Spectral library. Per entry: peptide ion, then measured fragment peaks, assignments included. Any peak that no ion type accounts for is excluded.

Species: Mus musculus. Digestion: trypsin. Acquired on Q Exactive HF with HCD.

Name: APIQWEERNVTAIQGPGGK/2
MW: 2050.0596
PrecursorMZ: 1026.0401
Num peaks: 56
129.1024 4 y1-H2O
141.1030 3 a2
147.1129 3 y1
169.0973 9 b2
204.1339 11 y2
261.1561 2 y3
264.1711 3 b3-H2O
339.2034 2 internal-PIQ
340.2011 2 y4-H2O
358.2090 55 y4
410.2403 10 b4
415.2306 100 y5
525.2801 15 internal-PIQW
526.2624 43 y6-NH3
543.2902 33 y6
568.3253 2 a5
596.3160 3 b5
612.3097 2 b10++
653.8274 2 b11-H2O++
656.3751 28 y7
689.3497 7 b12-H2O++
698.3547 8 b12++
725.3668 3 b6
727.4147 23 y8
818.9229 4 b14++
821.4177 4 y15++
828.4596 23 y9
847.4385 4 b15++
854.4037 3 b7
876.4420 2 y16-H2O++
876.9402 4 y16-NH3++
885.4489 21 y16++
915.4636 4 b17-H2O++
941.9841 10 y17++
990.5203 20 y18++
1010.5021 3 b8
1017.0321 40 parent-H2O++
1017.5259 83 parent-NH3++
1041.5581 3 y11
1124.5548 4 b9
1195.6213 7 a10
1197.6692 10 y12
1223.6200 20 b10
1324.6693 16 b11
1326.7073 4 y13
1395.6976 26 b12
1438.7357 2 y14-NH3
1455.7515 10 y14
1480.7947 15 a13
1508.7900 60 b13
1608.8427 9 a14
1636.8455 53 b14
1641.8293 9 y15
1693.8710 27 b15
1769.8921 3 y16
1770.8954 4 y16 isotope
Confidence: 0.99

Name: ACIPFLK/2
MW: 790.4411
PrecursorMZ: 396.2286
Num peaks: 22
120.0812 53 immonium F
129.1025 13 y1-H2O
130.0866 10 y1-NH3
147.0589 31 a2
147.1131 18 y1
175.0541 20 b2
183.1490 2 internal-IP-CO
211.1446 2 internal-IP
217.1335 16 internal-PF-CO
233.1642 17 internal-FL-CO
242.1861 3 y2-H2O
245.1286 40 internal-PF
252.6637 11 y4++
260.1448 2 a3
260.1967 31 y2
261.1598 3 internal-FL
358.2130 21 internal-IPF
407.2633 14 y3
486.3094 2 y4-H2O
504.3195 100 y4
617.4051 17 y5
720.4084 12 y6
Confidence: 0.99

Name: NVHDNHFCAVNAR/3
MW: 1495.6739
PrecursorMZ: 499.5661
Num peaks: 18
110.0716 80 immonium H
120.0810 69 immonium F
175.1197 12 y1
186.1240 70 a2
214.1188 6 b2
360.2000 13 y3
367.1367 6 internal-HDN
428.5316 12 y11+++
504.1989 17 internal-HDNH
530.3072 28 y5
580.2518 6 b5
633.3137 100 y6
633.7797 11 y11-NH3++
642.2886 47 y11++
717.3110 14 b6
780.3815 50 y7
917.4415 6 y8
1031.4949 10 y9
Confidence: 0.99